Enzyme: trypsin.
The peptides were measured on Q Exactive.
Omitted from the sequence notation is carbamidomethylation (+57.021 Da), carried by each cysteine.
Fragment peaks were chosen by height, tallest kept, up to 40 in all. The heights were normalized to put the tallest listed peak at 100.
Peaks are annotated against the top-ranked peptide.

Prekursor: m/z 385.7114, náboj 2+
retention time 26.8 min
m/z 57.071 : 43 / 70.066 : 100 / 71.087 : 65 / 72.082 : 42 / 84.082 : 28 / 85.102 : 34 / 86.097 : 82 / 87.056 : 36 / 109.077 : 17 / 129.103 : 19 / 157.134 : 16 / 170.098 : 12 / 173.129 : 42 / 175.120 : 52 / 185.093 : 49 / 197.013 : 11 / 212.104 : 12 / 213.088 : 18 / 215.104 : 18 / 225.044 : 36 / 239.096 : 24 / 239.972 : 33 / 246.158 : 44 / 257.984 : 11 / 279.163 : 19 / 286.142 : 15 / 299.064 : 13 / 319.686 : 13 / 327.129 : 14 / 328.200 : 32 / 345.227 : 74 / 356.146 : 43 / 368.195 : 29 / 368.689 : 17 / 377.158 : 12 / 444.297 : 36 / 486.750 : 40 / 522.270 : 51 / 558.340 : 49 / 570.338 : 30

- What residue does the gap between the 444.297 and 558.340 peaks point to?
  With a residue mass of 114.043, asparagine (N) matches the gap of 114.043.

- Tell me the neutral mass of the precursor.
  Neutral mass = 2 × (m/z − 1.00728) = 769.408 Da.

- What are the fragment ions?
  175.120 [y1 +R]; 246.158 [y2 +A]; 345.227 [y3 +V]; 444.297 [y4 +V]; 558.340 [y5 +N]; 328.200 [y6++ +P]; 213.088 [b2 +DP]; 327.129 [b3 +N]; 319.686 [y6-NH3++]; 185.093 [a2]; 70.066 [imm P]; 72.082 [imm V]; 87.056 [imm N]

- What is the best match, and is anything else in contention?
  * DPNVVAR, 99%

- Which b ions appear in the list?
  b2 and b3.